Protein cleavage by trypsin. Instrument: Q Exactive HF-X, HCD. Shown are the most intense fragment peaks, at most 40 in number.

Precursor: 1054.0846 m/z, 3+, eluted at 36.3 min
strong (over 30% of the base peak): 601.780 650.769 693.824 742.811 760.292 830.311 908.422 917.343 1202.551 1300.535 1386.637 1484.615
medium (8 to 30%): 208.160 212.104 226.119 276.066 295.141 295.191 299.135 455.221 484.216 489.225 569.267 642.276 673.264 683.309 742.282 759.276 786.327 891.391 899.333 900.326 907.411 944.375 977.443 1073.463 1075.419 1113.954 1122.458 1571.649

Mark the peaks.
208.160 y2, 295.191 y3, 455.221 y4, 569.267 y5, 683.309 y6, 908.422 y8, 1075.419 y9, 1300.535 y11, 650.769 y11^2+, 1484.615 y13, 742.811 y13^2+, 1571.649 y14, 786.327 y14^2+, 1122.458 y20^2+, 276.066 b2, 759.276 b7, 830.311 b8, 917.343 b9, 891.391 y8-NH3, 977.443 y9-H3PO4, 489.225 y9-H3PO4^2+, 1202.551 y11-H3PO4, 601.780 y11-H3PO4^2+, 1386.637 y13-H3PO4, 693.824 y13-H3PO4^2+, 1073.463 y20-H3PO4^2+, 899.333 b9-H2O, 212.104 int(PN), 226.119 int(PQ), 299.135 int(PNS), 484.216 int(PNSGQ), 673.264 int(PC[Carbamidomethyl]ASEQ)

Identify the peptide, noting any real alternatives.
DC[Carbamidomethyl]PNSGQASPC[Carbamidomethyl]ASEQSPSPQS[Phospho]PQNNC[Carbamidomethyl]SGK[Label:2H(4)] 0.99

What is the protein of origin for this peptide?
MLX-interacting protein (MLXIP, Q9HAP2), residues 680 to 708.